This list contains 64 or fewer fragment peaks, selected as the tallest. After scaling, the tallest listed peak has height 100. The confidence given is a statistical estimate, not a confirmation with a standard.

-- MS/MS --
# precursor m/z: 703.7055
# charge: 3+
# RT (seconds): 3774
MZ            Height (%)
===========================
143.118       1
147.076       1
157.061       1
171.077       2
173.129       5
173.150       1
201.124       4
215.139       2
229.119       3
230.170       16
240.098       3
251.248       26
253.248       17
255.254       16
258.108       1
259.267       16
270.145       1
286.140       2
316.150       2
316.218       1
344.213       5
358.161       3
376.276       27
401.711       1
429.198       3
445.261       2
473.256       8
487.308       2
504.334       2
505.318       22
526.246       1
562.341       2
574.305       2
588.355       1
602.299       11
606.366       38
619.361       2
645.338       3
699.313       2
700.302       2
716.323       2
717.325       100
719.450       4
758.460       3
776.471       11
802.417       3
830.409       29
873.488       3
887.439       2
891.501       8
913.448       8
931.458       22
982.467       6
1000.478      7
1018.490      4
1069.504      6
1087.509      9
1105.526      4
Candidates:
* (+229.16)-NEEDITSSLDGLTEK(+229.16) (prob. 99%)
PTMs: a TMT 6/10/11-plex tag on the N-terminus and a TMT 6/10/11-plex tag on K15
Calculated monoisotopic mass: 2108.0891 Da
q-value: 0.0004
Protein match: Bifunctional protein GlmU (KIW84_051138, A0A9D4WLX3)
Protein's organism: Pisum sativum
Neutral mass: 2108.095 Da
Fragment assignments: b4+ at 717.325, y3+ at 606.366, b5+ at 830.409, y1+ at 376.276, b6+ at 931.458, y2+ at 505.318, whole tag at 230.170, b3+ at 602.299, y5+ at 776.471, b8-H2O+ at 1087.509, b6-H2O+ at 913.448, b2+ at 473.256, y6+ at 891.501, b7-H2O+ at 1000.478, b1+ at 344.213, int SL-CO at 173.129, int SL at 201.124, b7+ at 1018.490, y4+ at 719.450, b8+ at 1105.526, a5+ at 802.417, int DI at 229.119, int EDI at 358.161, y6-H2O+ at 873.488, y5-H2O+ at 758.460, int LDG at 286.140, b4-H2O+ at 699.313, y2-H2O+ at 487.308, a3+ at 574.305, b4-NH3+ at 700.302, int IT at 215.139, a2+ at 445.261, int SLD at 316.150, y3-H2O+ at 588.355, a1+ at 316.218

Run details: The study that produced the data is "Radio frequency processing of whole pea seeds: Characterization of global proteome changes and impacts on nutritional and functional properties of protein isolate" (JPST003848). Sample organism: Lathyrus oleraceus subsp. oleraceus. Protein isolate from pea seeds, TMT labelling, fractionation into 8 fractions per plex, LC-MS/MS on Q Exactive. Protease: trypsin. The measurements were made on Q Exactive.